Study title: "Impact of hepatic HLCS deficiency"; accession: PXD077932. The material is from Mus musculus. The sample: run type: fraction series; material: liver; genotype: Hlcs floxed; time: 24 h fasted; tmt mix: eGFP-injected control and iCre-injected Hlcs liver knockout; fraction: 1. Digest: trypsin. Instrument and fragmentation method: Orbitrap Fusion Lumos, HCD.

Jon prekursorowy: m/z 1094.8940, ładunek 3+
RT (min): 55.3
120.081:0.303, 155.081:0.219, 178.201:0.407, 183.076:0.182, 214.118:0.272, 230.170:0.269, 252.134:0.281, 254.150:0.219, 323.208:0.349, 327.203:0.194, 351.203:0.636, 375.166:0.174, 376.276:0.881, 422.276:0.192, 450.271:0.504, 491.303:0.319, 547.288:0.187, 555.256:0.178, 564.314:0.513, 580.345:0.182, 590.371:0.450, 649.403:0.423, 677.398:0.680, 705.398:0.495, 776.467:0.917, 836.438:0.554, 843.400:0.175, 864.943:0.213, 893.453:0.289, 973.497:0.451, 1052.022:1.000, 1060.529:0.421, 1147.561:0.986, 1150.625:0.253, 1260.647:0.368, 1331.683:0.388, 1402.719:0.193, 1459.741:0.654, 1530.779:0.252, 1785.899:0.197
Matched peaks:
y1 +K[+229.1629] 376.276
y2 +D 491.303
y3 +V 590.371
y4 +D 705.398
y5 +M 836.438
y6 +H 973.497
y7 +S 1060.529
y8 +S 1147.561
y9 +I 1260.647
y10 +A 1331.683
y11 +A 1402.719
y12 +G 1459.741
y13 +A 1530.779
y15^2 +PT 864.943
y16 +G 1785.899
y16^2 893.453
y19^2 +PGY 1052.022
b2-H2O 183.076
PG internal 155.081
VN internal 214.118
PPG internal 252.134
PGV internal 254.150
VNI internal 327.203
PPGV internal 351.203
PGYG internal 375.166
PPGVV internal 450.271
PPGVVN internal 564.314
PGVVNI internal 580.345
immonium F 120.081
cleaved tag 230.170
Likeliest peptide: EAGFPPGVVNIVPGYGPTAGAAISSHMDVDK[+229.1629] (0.99)
Mods: a TMT 6/10/11-plex tag on K31; Formula: C144[13C]4H229N36[15N]O45S; Precursor mass error: +0.2 ppm; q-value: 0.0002; Protein match: Aldehyde dehydrogenase 1A1 (Aldh1a1, P24549); Position in protein: 211-241; Species: Mus musculus; Order not shown by the fragments: E1-V12, P13-Y15, P17-T18